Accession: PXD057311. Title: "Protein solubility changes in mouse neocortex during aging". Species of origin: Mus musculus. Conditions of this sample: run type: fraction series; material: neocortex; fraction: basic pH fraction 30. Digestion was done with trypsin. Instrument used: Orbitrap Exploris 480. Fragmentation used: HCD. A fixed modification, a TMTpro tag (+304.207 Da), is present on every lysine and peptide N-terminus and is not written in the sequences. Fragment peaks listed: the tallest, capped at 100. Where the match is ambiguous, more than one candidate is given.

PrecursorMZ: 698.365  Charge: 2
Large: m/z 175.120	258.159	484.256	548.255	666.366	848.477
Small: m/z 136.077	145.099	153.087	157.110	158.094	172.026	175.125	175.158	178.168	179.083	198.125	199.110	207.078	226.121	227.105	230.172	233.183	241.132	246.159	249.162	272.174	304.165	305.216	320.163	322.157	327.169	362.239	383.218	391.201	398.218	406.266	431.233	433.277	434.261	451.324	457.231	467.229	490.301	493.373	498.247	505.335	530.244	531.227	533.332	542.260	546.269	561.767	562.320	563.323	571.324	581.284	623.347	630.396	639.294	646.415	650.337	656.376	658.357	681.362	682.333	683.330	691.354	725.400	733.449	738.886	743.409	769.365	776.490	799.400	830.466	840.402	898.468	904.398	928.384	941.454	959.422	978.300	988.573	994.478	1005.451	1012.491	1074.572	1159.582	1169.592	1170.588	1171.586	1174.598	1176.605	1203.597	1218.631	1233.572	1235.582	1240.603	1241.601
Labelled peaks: 484.256 = y4-CH4SO; 848.477 = b5; 666.366 = precursor-CH4SO²⁺; 548.255 = y4; 175.120 = y1; 258.159 = y2-CH4SO; 434.261 = b1; 533.332 = b2; 646.415 = b3; 305.216 = intact tag; 322.157 = y2; 1074.572 = b7; 733.449 = b4; 830.466 = b5-H2O; 158.094 = y1-NH3; 898.468 = y8-CH4SO; 505.335 = a2; 530.244 = y4-H2O; 157.110 = y1-H2O; 531.227 = y4-NH3; 799.400 = y7-CH4SO; 1203.597 = b8-H2O; 406.266 = a1
Suggested sequence: EVLSDPEM[Oxidation]R (high, 99%)
PTMs: oxidation on M8
Molecular formula: C52[13C]7H99N13[15N]2O21S
Matched intensity: 57%
Bonds covered: 7 of 8
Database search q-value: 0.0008
Order taken from the database: P6-E7